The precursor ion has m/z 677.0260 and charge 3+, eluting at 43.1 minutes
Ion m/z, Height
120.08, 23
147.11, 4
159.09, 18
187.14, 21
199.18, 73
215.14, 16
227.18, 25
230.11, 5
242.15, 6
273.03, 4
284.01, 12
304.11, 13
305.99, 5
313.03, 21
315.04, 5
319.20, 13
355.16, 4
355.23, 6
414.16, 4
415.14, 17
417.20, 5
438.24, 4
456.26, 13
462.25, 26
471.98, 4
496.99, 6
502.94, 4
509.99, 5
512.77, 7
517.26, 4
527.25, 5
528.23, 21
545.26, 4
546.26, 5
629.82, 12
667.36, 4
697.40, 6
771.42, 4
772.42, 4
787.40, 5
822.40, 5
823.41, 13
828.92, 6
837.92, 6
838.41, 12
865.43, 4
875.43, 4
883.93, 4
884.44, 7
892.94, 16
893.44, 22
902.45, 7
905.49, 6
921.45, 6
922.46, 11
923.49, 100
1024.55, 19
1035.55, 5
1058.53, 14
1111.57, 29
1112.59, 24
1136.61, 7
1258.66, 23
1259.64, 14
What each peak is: {"147.11": "y1 +K", "319.20": "y3 +TA", "456.26": "y4 +H", "697.40": "y6 +QL", "923.49": "y8 +PE", "462.25": "y8++", "1024.55": "y9 +T", "512.77": "y9++", "1111.57": "y10 +S", "1258.66": "y11 +F", "629.82": "y11++", "787.40": "y14++ +SDL", "837.92": "y15++ +T", "227.18": "b2 +IL", "355.23": "b3 +Q", "771.42": "b7", "438.24": "y4-H2O", "905.49": "y8-H2O", "828.92": "y15-H2O++", "892.94": "y16-H2O++", "893.44": "y16-NH3++", "199.18": "a2", "230.11": "int(QT)", "242.15": "int(LQ)", "304.11": "int(TSD)", "355.16": "int(PEQ)", "417.20": "int(TSDL)", "120.08": "F immonium"}
Putative peptide: ILQTSDLFSTPEQLHTAK
Reliability: very strong
Modifications: none; Molecular formula: C90H145N23O30; Theoretical neutral mass: 2028.0528 Da; Error: +1.7 ppm; Protein's organism: Homo sapiens; Order not fixed by the main ion series: S5-L7, P11-E12, Q13-L14, T16-A17

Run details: The sample derives from Homo sapiens. The method of fragmentation was HCD.